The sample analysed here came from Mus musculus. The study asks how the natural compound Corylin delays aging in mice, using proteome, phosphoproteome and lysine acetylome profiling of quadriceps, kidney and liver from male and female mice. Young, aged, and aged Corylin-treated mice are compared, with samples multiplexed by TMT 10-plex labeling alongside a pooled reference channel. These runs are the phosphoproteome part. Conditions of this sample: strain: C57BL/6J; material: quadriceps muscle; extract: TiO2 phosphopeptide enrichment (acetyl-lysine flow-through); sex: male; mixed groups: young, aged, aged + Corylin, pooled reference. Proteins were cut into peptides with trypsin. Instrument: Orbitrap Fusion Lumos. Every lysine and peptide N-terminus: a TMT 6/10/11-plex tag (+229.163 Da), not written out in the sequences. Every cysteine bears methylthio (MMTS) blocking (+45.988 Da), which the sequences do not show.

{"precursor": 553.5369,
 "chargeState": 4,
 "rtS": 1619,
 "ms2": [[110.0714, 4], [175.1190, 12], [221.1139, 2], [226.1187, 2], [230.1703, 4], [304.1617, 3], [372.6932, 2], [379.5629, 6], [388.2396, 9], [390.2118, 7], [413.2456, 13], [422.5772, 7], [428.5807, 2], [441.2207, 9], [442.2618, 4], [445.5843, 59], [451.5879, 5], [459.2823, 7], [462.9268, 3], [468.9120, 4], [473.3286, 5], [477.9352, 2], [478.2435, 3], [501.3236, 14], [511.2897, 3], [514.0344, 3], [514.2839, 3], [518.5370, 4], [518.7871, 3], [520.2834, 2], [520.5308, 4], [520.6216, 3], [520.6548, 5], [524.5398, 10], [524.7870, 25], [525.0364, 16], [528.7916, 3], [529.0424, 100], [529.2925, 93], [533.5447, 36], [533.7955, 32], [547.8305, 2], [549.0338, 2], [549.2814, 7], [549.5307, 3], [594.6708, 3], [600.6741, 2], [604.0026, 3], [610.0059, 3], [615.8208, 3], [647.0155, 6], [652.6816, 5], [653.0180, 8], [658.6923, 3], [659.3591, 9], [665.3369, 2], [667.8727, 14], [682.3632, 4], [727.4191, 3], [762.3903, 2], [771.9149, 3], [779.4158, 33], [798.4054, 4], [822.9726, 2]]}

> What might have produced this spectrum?
1) TGLPERPRES(ph)PQLHER	confident

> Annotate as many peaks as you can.
110.07: H immonium, 175.12: y(1), 221.11: y(3) 2+, 230.17: tag ion, 304.16: y(2), 379.56: b(8) 3+, 388.24: b(2), 390.21: y(6) 2+, 422.58: b(9) 3+, 441.22: y(3), 442.26: b(6) 2+, 473.33: a(3), 478.24: b(10) 3+, 501.32: b(3), 529.04: prec-H3PO4 4+, 529.29: prec-H3PO4 4+ M+1, 549.03: prec-H2O 4+, 549.28: prec-NH3 4+, 549.53: prec-NH3 4+ M+1, 615.82: y(10)-H3PO4 2+, 665.34: y(5)-NH3, 667.87: b(10)-H3PO4 2+, 682.36: y(5), 727.42: b(5), 762.39: y(6)-NH3, 779.42: y(6)

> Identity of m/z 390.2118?
The signal at m/z 390.2118 is annotated y(6) 2+: the last 6 residues (PQLHER), charge 2+.

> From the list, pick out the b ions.
b2, b3, b5, b6, b8, b9 and b10.